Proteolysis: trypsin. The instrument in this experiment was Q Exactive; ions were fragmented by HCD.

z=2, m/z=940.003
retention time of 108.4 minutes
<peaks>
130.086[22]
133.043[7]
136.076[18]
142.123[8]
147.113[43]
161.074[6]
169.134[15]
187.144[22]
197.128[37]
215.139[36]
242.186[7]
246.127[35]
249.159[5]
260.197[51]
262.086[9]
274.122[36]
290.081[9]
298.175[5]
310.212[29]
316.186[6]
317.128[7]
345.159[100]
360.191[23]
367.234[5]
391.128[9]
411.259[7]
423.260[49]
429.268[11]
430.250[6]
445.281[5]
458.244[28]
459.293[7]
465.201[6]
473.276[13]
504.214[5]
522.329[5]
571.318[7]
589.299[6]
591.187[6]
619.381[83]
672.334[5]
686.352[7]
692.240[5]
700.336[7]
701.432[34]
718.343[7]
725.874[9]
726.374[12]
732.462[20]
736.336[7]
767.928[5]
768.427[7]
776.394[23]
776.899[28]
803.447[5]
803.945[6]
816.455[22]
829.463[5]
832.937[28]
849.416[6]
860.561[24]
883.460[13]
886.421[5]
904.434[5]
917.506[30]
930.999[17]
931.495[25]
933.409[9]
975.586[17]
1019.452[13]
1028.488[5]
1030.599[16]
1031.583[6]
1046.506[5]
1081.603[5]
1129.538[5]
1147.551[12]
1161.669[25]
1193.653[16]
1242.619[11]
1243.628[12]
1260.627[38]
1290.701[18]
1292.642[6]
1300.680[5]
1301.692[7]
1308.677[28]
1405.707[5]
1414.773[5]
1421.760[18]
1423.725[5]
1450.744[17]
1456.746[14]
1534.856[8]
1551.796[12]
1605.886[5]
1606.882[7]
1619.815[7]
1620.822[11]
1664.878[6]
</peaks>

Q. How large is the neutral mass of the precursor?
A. By the relation M = (m/z − 1.00728) × 2, M is 1877.991 Da.

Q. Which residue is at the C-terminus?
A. Residue: lysine (K).

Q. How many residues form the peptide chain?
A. Its length is 16 residues.

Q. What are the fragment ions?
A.
345.159 b3
260.197 y2
147.113 y1
274.122 b2
246.127 a2
701.432 y6
917.506 y8
1308.677 y11
458.244 b4
931.495 precursor-NH3^2+
130.086 y1-NH3
816.455 y7
136.076 Imm-Y
1421.760 y12
930.999 precursor-H2O^2+
1193.653 y10
1030.599 y9
1620.822 b14 isotope
1534.856 y13
133.043 a1
768.427 y13^2+ isotope
1606.882 y14 isotope
1619.815 b14
686.352 b6
459.293 y4
242.186 y2-H2O
803.945 y14^2+ isotope
849.416 b7
430.250 a4
1605.886 y14
767.928 y13^2+
803.447 y14^2+

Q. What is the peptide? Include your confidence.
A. C[Carbamidomethyl]LALLDYLTN[Deamidated]NKAQLK
Confidence in the match: high, 95%
Other candidates: none close

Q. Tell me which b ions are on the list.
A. b2, b3, b4, b6, b7 and b14.

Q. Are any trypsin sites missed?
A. Yes, 1: after K12.